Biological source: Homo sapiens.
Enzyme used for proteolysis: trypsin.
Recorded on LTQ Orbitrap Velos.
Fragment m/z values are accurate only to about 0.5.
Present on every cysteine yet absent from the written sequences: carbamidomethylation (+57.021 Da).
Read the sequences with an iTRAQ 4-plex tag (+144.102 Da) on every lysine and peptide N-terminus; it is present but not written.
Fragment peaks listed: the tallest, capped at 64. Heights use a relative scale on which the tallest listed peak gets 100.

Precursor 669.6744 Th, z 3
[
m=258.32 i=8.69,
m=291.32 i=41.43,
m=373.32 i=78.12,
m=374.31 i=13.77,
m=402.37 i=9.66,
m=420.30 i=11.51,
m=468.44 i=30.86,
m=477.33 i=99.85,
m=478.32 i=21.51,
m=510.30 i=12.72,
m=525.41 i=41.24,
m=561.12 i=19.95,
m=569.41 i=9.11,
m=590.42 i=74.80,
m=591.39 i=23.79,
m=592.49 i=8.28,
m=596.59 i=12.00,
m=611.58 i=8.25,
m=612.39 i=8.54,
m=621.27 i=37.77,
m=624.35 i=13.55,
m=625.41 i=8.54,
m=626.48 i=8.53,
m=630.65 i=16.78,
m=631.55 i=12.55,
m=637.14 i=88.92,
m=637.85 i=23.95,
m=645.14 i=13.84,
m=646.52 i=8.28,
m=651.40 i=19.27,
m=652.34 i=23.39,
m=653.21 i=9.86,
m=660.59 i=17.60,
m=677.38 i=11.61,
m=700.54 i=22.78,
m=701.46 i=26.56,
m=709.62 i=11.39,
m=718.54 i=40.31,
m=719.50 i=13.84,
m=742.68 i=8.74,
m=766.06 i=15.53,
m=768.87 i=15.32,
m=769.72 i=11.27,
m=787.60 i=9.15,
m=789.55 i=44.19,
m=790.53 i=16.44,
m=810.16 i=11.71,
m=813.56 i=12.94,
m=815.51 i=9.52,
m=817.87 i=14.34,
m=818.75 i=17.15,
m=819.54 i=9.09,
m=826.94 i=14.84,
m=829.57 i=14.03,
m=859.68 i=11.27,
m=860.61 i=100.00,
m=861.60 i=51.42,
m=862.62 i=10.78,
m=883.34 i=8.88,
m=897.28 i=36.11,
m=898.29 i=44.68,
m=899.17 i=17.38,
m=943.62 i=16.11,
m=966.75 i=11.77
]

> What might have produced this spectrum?
1. IDHYRHT[+79.9663]AAQLGEK (99%)

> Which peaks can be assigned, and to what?
258.32 → b1
291.32 → y1
373.32 → b2
374.31 → b2 13C
402.37 → y2-H2O
420.30 → y2
477.33 → y3
478.32 → y3 13C
510.30 → b3
525.41 → b7-H3PO4²⁺
561.12 → b8-H3PO4²⁺
590.42 → y4
591.39 → y4 13C
596.59 → b9-H3PO4²⁺
637.14 → p-H3PO4³⁺
660.59 → b10-H3PO4²⁺
701.46 → y5-NH3
709.62 → b10²⁺
718.54 → y5
719.50 → y5 13C
766.06 → b11²⁺
789.55 → y6
790.53 → y6 13C
810.16 → b13-H3PO4²⁺
829.57 → b5
860.61 → y7
861.60 → y7 13C
943.62 → y8-H3PO4

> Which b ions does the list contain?
b1, b2, b3, b5, b10 and b11.